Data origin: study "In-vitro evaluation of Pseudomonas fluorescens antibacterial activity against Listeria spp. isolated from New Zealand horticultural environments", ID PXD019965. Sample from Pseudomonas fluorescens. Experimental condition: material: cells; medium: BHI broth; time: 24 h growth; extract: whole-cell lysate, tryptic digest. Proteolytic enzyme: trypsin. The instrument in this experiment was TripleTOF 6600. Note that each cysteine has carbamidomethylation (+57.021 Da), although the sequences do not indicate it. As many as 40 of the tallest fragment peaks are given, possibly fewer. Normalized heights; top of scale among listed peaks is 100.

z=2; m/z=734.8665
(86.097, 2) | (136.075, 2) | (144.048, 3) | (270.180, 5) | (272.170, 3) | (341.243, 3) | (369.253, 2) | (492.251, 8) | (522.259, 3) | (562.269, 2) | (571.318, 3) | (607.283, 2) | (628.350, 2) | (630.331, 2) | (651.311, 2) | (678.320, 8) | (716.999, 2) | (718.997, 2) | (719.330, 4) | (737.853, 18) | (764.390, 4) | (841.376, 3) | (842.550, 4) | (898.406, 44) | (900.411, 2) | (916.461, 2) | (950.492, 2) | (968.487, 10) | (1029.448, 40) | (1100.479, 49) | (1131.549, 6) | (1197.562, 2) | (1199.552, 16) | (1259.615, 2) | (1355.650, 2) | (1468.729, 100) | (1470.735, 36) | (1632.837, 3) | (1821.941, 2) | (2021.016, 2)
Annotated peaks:
86.10	immonium L/I
136.08	immonium Y
270.18	b(3)
272.17	y(2)
369.25	b(4)
492.25	y(4)
571.32	b(6)
607.28	y(5)
628.35	b(7)
678.32	y(6)
841.38	y(7)
898.41	y(8)
1029.45	y(9)
1100.48	y(10)
1197.56	b(12)
1199.55	y(11)
1355.65	y(13)
1468.73	parent
Sequence: IGVVAMGYADGYPR
Est. probability: 99%
Modified residues: none | Chemical formula: C66H101N17O19S | Calculated monoisotopic mass: 1467.7180 Da | Share of listed intensity explained: 72% | Residues whose order the peaks leave open: G2-V3, G11-Y12, P13-R14